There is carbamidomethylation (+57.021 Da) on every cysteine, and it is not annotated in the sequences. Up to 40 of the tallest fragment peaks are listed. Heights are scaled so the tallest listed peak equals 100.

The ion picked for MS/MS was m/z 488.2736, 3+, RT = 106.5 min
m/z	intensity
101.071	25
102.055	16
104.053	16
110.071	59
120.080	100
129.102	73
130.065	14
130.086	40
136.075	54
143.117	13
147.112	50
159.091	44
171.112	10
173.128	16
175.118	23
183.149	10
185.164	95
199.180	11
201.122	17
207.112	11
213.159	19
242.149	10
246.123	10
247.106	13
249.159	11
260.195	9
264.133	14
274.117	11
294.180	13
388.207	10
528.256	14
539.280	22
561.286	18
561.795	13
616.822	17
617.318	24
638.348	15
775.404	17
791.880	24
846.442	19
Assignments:
| m/z | ion |
|---|---|
| 101.071 | Q immonium |
| 110.071 | H immonium |
| 120.080 | F immonium |
| 129.102 | y(1)-H2O |
| 130.086 | y(1)-NH3 |
| 136.075 | Y immonium |
| 143.117 | internal-VA-CO |
| 147.112 | y(1) |
| 171.112 | internal-VA |
| 185.164 | a(2) |
| 213.159 | b(2) |
| 242.149 | internal-IQ |
| 294.180 | y(2) |
| 388.207 | y(7)++ |
| 539.280 | y(5) |
| 561.795 | y(10)++ |
| 616.822 | y(11)-H2O++ |
| 617.318 | y(11)-NH3++ |
| 638.348 | y(6) |
| 775.404 | y(7) |
| 846.442 | y(8) |
First choice: VIQYLAHVASSFK
How sure: almost certain, 99%
Theoretical neutral mass: 1461.7980 Da | Error: +0.7 ppm | Explained intensity: 70% | Bond coverage: 8 of 12 | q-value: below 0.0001 | Protein: Myosin-9 (MYH9, A0A671YDP7) | Residues: 190-202 | Species: Sparus aurata | Order taken from the database: V1-I2, Y4-L5, A9-S11

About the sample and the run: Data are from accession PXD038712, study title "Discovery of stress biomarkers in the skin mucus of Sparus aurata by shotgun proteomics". Derived from Sparus aurata. The digesting enzyme was trypsin. The peptides were measured on Q Exactive.